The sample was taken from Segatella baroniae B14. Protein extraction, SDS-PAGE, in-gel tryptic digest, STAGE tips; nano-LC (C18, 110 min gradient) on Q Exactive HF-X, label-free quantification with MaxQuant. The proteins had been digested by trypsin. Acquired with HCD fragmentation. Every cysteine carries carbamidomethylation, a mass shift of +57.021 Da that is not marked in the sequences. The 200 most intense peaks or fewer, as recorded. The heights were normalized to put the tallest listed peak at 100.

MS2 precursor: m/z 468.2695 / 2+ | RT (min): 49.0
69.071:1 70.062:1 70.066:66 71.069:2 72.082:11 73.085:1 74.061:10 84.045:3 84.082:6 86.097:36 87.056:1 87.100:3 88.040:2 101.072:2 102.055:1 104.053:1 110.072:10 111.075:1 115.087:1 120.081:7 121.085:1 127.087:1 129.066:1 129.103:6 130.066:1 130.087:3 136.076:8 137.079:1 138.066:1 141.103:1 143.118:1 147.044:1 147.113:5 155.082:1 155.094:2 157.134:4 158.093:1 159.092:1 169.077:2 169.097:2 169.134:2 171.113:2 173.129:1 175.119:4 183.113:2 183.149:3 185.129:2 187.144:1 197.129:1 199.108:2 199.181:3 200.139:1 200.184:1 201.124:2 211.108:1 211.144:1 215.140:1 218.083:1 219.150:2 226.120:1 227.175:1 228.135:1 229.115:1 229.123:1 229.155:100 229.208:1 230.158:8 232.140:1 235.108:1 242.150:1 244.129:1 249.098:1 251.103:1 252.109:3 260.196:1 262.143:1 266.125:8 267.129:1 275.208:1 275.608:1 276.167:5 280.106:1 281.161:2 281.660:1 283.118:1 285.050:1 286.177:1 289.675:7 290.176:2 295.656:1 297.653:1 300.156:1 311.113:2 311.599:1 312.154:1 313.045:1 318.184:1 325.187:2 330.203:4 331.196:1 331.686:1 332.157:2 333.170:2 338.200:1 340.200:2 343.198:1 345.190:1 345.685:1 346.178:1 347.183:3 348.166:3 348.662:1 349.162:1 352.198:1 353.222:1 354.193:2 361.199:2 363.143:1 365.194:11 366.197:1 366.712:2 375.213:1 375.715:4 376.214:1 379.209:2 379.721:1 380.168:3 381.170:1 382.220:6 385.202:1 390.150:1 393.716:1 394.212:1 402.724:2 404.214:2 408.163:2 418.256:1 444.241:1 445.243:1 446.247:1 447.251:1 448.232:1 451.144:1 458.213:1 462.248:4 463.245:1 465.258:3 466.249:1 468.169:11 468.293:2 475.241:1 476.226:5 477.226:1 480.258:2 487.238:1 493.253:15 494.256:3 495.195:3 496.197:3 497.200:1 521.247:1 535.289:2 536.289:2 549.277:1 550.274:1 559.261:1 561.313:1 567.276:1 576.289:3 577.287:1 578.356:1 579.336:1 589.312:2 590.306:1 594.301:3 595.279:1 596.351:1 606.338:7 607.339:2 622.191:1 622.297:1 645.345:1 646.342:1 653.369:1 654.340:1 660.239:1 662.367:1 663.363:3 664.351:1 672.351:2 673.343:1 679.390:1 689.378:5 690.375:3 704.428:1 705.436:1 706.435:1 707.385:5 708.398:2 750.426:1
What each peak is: 70.07 is imm(P), 71.07 is imm(P) iso1, 74.06 is imm(T), 84.05 is imm(Q-NH3), 86.10 is imm(L/I), 87.06 is imm(N), 87.10 is imm(L/I) iso1, 101.07 is imm(Q), 110.07 is imm(H), 111.08 is imm(H) iso1, 171.11 is TP-CO internal, 187.14 is IT-CO internal, 197.13 is IT-H2O internal, 199.11 is TP internal, 200.14 is a2, 211.11 is b2-NH3, 211.14 is y2-H2O, 215.14 is IT internal, 228.14 is b2, 229.16 is y2, 230.16 is y2 iso1, 242.15 is QI internal, 252.11 is NH internal, 266.13 is HQ internal, 267.13 is HQ internal iso1, 325.19 is QIT-H2O internal, 330.20 is y3, 343.20 is QIT internal, 345.19 is b6-H2O^2, 345.69 is b6-NH3^2, 347.18 is b3-H2O, 348.17 is b3-NH3, 354.19 is b6^2, 365.19 is b3, 366.20 is b3 iso1, 379.21 is HQI internal, 380.17 is NHQ internal, 381.17 is NHQ internal iso1, 393.72 is b7-H2O^2, 394.21 is b7-NH3^2, 402.72 is b7^2, 465.26 is a4, 475.24 is b4-H2O, 476.23 is b4-NH3, 477.23 is b4-NH3 iso1, 480.26 is HQIT internal, 493.25 is b4, 494.26 is b4 iso1, 589.31 is b5-NH3, 606.34 is b5, 607.34 is b5 iso1, 679.39 is a6, 689.38 is b6-H2O, 707.39 is b6, 708.40 is y6
Candidates:
1. LNHQITPL (confident, 98%)
Mods: none | Molecular formula: C42H70N12O12 | Monoisotopic mass: 934.5236 Da | Precursor error: +0.9 ppm | Cleavages seen: 6 of 7 | Source protein: Large ribosomal subunit protein uL29 (rpmC, D8E053) | Position in protein: 30-37 | Species: Segatella baroniae | Measured neutral mass: 934.524 Da | Specificity: one end was not made by the enzyme